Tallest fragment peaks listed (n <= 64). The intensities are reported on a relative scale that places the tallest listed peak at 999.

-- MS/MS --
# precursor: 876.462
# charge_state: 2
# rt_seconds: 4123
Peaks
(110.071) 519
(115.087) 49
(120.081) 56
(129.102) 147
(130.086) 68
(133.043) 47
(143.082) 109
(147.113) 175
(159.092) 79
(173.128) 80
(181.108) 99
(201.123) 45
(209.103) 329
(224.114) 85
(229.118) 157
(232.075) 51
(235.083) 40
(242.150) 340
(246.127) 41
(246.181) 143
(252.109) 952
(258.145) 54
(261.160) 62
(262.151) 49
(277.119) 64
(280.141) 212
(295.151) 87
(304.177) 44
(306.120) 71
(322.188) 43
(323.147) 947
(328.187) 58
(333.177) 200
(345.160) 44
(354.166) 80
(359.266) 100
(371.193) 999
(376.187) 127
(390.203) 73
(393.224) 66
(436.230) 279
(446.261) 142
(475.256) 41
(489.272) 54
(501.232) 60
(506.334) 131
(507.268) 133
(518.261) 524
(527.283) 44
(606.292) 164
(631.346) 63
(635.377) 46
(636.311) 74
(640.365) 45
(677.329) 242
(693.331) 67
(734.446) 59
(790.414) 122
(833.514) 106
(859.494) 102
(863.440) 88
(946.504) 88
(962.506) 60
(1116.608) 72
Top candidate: [Carbamyl]-AHALAEGLGVIAC[Carbamidomethyl]IGEK
Reliability: 0.99
Also possible: nothing close
Modifications: carbamylation on the N-terminus and carbamidomethylation on C13 | Cleavages seen: 14 of 16 | Protein match: Triosephosphate isomerase (TPI1, P60174) | Location: 115-131 | Organism: Homo sapiens | Precursor neutral mass: 1750.909 Da | Order taken from the database: A1-H2, G15-E16
Assignments: 371.193 (LAEG internal), 252.109 (b2), 323.147 (b3), 110.071 (immonium H), 209.103 (HA internal), 436.230 (b4), 677.329 (y6), 333.177 (y3), 147.113 (y1), 606.292 (y5), 129.102 (y1-H2O), 446.261 (y4), 507.268 (b5), 790.414 (y7), 181.108 (HA-CO internal), 946.504 (y9), 863.440 (b9), 295.151 (a3), 224.114 (a2), 636.311 (b6), 1116.608 (y11), 130.086 (y1-NH3), 693.331 (b7), 393.224 (HALA internal), 962.506 (b10), 258.145 (y2-H2O), 232.075 (AC[Carbamidomethyl] internal), 133.043 (immonium C(cam)), 345.160 (IAC[Carbamidomethyl] internal), 322.188 (HAL internal)

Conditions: This sample is of Homo sapiens origin. The sample: clinical group: histologically normal; time: adult; material: CD4+ T cells; extract: basic reversed-phase peptide fractionation; method: basic reversed-phase fractionation, LTQ Orbitrap Velos; fraction: 13. Fragmentation was carried out by HCD.